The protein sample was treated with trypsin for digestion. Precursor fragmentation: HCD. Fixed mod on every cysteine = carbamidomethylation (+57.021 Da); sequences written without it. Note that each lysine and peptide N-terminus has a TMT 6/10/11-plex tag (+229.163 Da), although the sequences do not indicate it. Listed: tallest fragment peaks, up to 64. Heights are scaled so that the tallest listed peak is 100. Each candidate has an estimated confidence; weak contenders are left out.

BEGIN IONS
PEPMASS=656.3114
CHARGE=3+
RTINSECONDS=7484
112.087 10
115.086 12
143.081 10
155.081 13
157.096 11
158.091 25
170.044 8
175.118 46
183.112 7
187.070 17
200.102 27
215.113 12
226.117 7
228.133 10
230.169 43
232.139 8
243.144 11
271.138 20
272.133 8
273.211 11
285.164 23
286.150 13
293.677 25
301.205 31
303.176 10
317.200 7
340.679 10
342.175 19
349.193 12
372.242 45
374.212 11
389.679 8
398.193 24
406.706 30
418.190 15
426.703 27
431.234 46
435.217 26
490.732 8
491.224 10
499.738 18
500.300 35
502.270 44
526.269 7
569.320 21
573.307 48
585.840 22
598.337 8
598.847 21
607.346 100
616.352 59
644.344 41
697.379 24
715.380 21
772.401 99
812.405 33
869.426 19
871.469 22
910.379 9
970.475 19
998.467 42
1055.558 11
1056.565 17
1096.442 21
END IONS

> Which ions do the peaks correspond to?
y1 +R (175.118) | y2 +G (232.139) | y3 +A (303.176) | y4 +A (374.212) | y5 +G (431.234) | y6 +A (502.270) | y7 +A (573.307) | y8 +A (644.344) | y9 +A (715.380) | y10 +G (772.401) | y11 +V (871.469) | b1 +A (301.205) | b2 +A (372.242) | b3 +Q (500.300) | b6 +S(ph)QD (910.379) | b8 +GE (1096.442) | y1-NH3 (158.091) | y2-NH3 (215.113) | y3-H2O (285.164) | y3-NH3 (286.150) | b4-H3PO4 (569.320) | b5-H3PO4 (697.379) | b6-H3PO4 (812.405) | b7-H3PO4 (869.426) | b8-H3PO4 (998.467) | a1 (273.211) | internal AA-CO (115.086) | internal AA (143.081) | internal VG (157.096) | internal GE (187.070) | internal AQ (200.102) | internal VGA (228.133) | internal GAAA (271.138) | immonium R-NH3 (112.087) | tag ion (230.169)

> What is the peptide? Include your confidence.
* AAQS(ph)QDGEVGAAAAGAAGR: 0.99

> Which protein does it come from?
Radial spoke protein 17 (RSP17, Q27YT8), residues 425 to 443.

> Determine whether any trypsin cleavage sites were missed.
No, none.

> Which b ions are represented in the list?
b1, b2, b3, b6 and b8.

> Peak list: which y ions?
y1, y2, y3, y4, y5, y6, y7, y8, y9, y10 and y11.